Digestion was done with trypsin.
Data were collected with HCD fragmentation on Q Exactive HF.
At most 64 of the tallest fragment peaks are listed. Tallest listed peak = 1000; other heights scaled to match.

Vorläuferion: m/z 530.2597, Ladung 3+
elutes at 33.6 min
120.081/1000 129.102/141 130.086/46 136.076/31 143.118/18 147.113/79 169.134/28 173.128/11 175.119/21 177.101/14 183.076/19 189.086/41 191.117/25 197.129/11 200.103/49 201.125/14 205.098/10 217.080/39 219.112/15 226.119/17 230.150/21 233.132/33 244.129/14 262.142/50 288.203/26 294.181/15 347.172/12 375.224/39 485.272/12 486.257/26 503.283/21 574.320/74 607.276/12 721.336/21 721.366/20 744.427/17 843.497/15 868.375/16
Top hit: GGFTKDDFFAQLDK
Estimated probability: 0.90
Elemental formula: C73H105N17O23
Precursor error: +0.2 ppm
Bonds covered: 5 of 13
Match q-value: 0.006
Precursor neutral mass: 1587.757 Da
What each peak is:
120.081/1000[immonium F] 129.102/141[y1-H2O] 130.086/46[y1-NH3] 136.076/31[none] 143.118/18[none] 147.113/79[y1] 169.134/28[none] 173.128/11[none] 175.119/21[none] 177.101/14[int GF-CO] 183.076/19[none] 189.086/41[none] 191.117/25[int FA-CO] 197.129/11[none] 200.103/49[int AQ] 201.125/14[none] 205.098/10[int GF] 217.080/39[none] 219.112/15[int FA] 226.119/17[none] 230.150/21[int TK] 233.132/33[none] 244.129/14[y2-H2O] 262.142/50[y2] 288.203/26[none] 294.181/15[none] 347.172/12[int FAQ] 375.224/39[y3] 485.272/12[y4-H2O] 486.257/26[y4-NH3] 503.283/21[y4] 574.320/74[y5] 607.276/12[none] 721.336/21[none] 721.366/20[none] 744.427/17[none] 843.497/15[none] 868.375/16[none]